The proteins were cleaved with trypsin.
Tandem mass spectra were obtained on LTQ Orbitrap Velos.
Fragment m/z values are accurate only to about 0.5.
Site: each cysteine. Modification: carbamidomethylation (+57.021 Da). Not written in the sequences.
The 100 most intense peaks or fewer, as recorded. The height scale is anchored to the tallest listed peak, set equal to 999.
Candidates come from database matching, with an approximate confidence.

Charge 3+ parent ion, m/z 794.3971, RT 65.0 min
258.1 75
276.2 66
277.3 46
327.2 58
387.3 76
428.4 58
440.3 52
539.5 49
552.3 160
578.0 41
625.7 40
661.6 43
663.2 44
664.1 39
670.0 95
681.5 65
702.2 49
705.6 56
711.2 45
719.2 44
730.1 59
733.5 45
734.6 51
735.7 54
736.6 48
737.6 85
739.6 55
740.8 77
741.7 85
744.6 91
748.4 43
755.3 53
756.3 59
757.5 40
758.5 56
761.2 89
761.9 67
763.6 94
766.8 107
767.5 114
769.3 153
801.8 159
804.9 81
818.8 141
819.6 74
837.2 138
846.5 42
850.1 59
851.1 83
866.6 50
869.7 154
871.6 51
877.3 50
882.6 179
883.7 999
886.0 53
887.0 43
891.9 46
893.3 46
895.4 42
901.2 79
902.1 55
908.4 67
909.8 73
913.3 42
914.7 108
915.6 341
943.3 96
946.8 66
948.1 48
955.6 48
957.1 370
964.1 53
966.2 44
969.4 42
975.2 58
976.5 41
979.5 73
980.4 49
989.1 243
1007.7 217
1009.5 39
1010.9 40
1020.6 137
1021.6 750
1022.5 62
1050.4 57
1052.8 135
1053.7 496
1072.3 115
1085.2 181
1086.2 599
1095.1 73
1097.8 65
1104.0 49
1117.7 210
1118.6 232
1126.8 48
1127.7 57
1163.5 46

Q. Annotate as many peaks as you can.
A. 276.2 is y2; 552.3 is y4; 737.6 is b12^2+; 801.8 is b14^2+; 837.2 is y7; 851.1 is b15^2+; 908.4 is y8; 915.6 is b16^2+; 979.5 is y9; 980.4 is y9 isotope; 989.1 is b17^2+; 1050.4 is y10; 1053.7 is b18^2+; 1163.5 is y11

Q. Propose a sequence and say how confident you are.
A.
  GRM[Oxidation]ECIRWLLAAAGVEFEEK - near certain

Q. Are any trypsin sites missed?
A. The number of missed sites is 2: after R2 and R7.